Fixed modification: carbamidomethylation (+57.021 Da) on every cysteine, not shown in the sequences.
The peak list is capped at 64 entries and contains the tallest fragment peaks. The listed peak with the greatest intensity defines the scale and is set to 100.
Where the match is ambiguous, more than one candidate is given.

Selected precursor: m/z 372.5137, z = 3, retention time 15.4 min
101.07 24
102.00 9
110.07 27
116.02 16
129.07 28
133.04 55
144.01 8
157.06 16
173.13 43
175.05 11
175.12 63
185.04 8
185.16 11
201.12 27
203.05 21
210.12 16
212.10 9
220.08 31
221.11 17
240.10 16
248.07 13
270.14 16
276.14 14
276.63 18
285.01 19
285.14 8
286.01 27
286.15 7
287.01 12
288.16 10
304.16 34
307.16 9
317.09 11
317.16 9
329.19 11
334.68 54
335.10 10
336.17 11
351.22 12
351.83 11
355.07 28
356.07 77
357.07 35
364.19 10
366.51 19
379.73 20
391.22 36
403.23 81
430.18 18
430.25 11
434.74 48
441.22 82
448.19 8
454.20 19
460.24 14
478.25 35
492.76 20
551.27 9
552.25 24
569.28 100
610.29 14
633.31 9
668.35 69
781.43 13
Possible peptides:
  CSSLVQHER - 99%
Mods: only the fixed ones
Formula: C44H74N16O16S
Calculated mass: 1114.5189 Da
Intensity explained: 60%
Residues whose order the peaks leave open: none
Fragment annotation:
  569.28 y4
  441.22 y3
  668.35 y5
  175.12 y1
  133.04 a1
  334.68 y5²⁺
  434.74 y7²⁺
  173.13 int SL-CO
  391.22 y6²⁺
  478.25 y8²⁺
  304.16 y2
  220.08 a2
  110.07 imm(H)
  201.12 int SL
  101.07 imm(Q)
  552.25 y4-NH3
  366.51 precursor-H2O³⁺
  430.18 b4-H2O
  276.63 y4-NH3²⁺
  221.11 y3²⁺
  270.14 int SSL-H2O
  276.14 y4-H2O²⁺
  248.07 b2
  781.43 y6
  317.09 b3-H2O
  335.10 b3
  288.16 int SSL
  551.27 y4-H2O
  285.14 y4²⁺
  448.19 b4
  286.15 y2-H2O

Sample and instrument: The sample material stems from Homo sapiens. Experimental condition: strain: U2OS; material: cells; method: Q Exactive HF; fraction: F1. Proteins were proteolysed with trypsin. Ion dissociation was performed by HCD.